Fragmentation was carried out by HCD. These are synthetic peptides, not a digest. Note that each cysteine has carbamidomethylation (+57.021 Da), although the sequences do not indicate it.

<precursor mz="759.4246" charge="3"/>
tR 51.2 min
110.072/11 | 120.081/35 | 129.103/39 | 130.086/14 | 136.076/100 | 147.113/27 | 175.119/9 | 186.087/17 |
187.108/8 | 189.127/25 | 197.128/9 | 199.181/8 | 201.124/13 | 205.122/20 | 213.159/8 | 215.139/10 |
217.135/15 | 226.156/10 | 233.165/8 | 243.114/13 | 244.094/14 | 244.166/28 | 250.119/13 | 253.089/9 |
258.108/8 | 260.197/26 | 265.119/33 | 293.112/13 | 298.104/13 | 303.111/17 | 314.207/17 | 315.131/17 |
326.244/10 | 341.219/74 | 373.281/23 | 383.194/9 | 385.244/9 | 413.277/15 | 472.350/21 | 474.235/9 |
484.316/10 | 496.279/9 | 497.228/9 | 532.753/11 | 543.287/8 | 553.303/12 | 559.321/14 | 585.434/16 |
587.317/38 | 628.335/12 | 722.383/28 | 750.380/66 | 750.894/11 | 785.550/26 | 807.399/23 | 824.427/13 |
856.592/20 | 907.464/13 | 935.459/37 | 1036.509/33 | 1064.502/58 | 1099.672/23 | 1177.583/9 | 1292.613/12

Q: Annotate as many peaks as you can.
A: 129.103 y1-18, 130.086 y1-17, 136.076 immonium Y, 147.113 y1, 186.087 int GQ, 197.128 int TL-18, 201.124 int SL, 213.159 int LV, 215.139 int TL, 244.094 int DQ, 258.108 int QE, 260.197 y2, 314.207 int SLL, 315.131 int GQE, 326.244 int LLV, 373.281 y3, 385.244 int ASLL, 413.277 int SLLV, 472.350 y4, 474.235 b4, 484.316 y9-17^2, 532.753 b9^2, 559.321 a5, 585.434 y5, 587.317 b5, 722.383 a6, 750.380 b6, 785.550 y7, 807.399 b7, 856.592 y8, 907.464 a8, 935.459 b8, 1036.509 a9, 1064.502 b9, 1099.672 y10, 1177.583 b10, 1292.613 b11

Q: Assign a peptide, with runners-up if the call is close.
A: {"SRETLYGQEIDQASLLVILK": "99%"}